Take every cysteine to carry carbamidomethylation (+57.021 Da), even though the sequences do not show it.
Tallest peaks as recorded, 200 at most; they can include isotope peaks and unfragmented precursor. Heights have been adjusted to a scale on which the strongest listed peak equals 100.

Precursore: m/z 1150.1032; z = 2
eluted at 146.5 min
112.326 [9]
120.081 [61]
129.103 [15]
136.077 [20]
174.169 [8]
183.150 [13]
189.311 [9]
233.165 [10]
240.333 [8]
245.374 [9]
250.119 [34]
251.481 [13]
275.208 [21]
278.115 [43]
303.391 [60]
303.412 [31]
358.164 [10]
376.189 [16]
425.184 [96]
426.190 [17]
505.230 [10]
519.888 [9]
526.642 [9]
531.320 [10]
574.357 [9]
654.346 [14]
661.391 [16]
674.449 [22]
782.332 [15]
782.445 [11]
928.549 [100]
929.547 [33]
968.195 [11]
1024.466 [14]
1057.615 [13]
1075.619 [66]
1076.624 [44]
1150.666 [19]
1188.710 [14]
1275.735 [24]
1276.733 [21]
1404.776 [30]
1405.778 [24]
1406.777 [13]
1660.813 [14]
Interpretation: NYFIDEIESIFPGLSLADKK
Conf.: very strong, 99%
Not ruled out: none
Modifications: none; Elemental formula: C107H163N23O33; Mass error: +5.9 ppm; Bond coverage: 11 of 19; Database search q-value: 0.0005; Source protein: MICOS complex subunit Mic60 (Mitofilin, P91928); Location: 361-380; Organism: Drosophila melanogaster; Neutral mass: 2298.192 Da; Order not shown by the fragments: N1-Y2, I4-E6, P12-L14, L16-D18
Fragment assignments: 275.208 y2 +KK; 574.357 y5 +LAD; 661.391 y6 +S; 928.549 y9 +PGL; 1075.619 y10 +F; 1188.710 y11 +I; 1275.735 y12 +S; 1404.776 y13 +E; 278.115 b2 +NY; 425.184 b3 +F; 782.332 b6 +IDE; 1024.466 b8 +IE; 129.103 y1-H2O; 1057.615 y10-H2O; 250.119 a2; 358.164 int(IDE); 376.189 int(FID); 505.230 int(FIDE); 120.081 immonium F; 136.077 immonium Y; 426.190 b3 iso1; 929.547 y9 iso1; 1076.624 y10 iso1; 1276.733 y12 iso1; 1405.778 y13 iso1; 1406.777 y13 iso2

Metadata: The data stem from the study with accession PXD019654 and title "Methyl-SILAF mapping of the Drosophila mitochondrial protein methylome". Species of origin: Drosophila melanogaster. Peptides were generated by digestion with trypsin. Fragmentation was done with HCD.